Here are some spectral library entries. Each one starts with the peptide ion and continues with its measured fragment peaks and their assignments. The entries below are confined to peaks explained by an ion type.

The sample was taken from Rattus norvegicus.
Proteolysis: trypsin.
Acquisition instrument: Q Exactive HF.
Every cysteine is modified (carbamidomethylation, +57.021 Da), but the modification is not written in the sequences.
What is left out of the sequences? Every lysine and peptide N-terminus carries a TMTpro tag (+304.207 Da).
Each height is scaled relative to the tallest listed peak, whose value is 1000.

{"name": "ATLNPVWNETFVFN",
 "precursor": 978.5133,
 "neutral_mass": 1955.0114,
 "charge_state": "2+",
 "m_z": [1430.767,1329.713,1086.628,1058.632,900.547,872.552,801.479,704.427,590.383,477.299,376.252,348.257,305.214,301.129,280.129,247.144,244.093,219.149,159.092,120.081],
 "height": [57,163,293,59,1000,98,218,865,129,62,72,611,74,66,119,60,61,72,214,400],
 "label": ["b10","b9","b7","a7","b6","a6","b5","b4","b3","b2","b1","a1","whole tag","int(WN)","y2","int(FV)","int(NE)","int(FV-CO)","Imm-W","Imm-F"]}
Posterior probability: 99%